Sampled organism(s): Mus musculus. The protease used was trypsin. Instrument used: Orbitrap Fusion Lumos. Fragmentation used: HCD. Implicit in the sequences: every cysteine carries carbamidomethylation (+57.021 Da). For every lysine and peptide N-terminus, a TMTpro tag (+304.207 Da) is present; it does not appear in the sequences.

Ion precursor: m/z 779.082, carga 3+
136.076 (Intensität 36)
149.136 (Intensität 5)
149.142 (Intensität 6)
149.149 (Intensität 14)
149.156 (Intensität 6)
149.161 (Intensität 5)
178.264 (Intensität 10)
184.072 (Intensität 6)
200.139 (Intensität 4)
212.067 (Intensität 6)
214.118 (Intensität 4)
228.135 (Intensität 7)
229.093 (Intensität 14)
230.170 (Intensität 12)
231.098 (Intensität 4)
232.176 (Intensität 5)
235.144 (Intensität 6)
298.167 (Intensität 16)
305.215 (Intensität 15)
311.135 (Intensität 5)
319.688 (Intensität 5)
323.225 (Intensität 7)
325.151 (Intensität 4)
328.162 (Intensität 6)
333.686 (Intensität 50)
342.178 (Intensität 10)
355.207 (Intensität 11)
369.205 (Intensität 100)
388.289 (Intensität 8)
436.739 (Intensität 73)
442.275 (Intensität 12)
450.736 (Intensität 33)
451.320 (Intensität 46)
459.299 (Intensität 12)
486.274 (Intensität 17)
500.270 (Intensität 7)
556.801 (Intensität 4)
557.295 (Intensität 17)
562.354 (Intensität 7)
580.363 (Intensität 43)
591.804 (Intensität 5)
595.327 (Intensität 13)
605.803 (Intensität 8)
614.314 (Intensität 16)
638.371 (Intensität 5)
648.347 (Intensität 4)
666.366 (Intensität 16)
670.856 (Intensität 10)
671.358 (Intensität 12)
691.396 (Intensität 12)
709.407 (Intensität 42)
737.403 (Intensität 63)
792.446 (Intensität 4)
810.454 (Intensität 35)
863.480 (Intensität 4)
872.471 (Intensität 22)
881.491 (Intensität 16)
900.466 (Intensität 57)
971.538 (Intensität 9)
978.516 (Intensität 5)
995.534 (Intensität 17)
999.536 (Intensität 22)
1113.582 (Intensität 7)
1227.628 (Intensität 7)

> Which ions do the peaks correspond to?
b(4) 2+ 369.205; b(4) 737.403; b(5) 900.466; b(3) 2+ 333.686; y(1) 451.320; y(2) 580.363; y(3) 709.407; imm(Y) 136.076; y(4) 810.454; b(5) 2+ 450.736; b(6) 999.536; a(5) 872.471; b(7) 2+ 557.295; y(6) 995.534; b(3) 666.366; b(8) 2+ 614.314; b(2) 2+ 298.167; y(5) 881.491; tag ion 305.215; internal NN 229.093; b(2) 595.327; y(3)-H2O 691.396; b(1) 442.275; b(9) 2+ isotope 671.358; y(3) 2+ 355.207; internal NNL 342.178; b(9) 2+ 670.856; a(6) 971.538; b(8)-NH3 2+ 605.803; internal NL 228.135; y(2)-H2O 562.354; b(8) 1227.628; b(6) 2+ 500.270; b(7) 1113.582; internal VNN 328.162; y(6)-NH3 978.516; a(3) 638.371; internal VN 214.118; y(4)-H2O 792.446; y(5)-H2O 863.480; internal NL-CO 200.139; internal TE 231.098

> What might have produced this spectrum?
1) HH[Oxidation]AAYVNNLNATEEK, probability 85%
2) none of these, probability 15%

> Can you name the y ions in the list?
y1, y2, y3, y4, y5 and y6.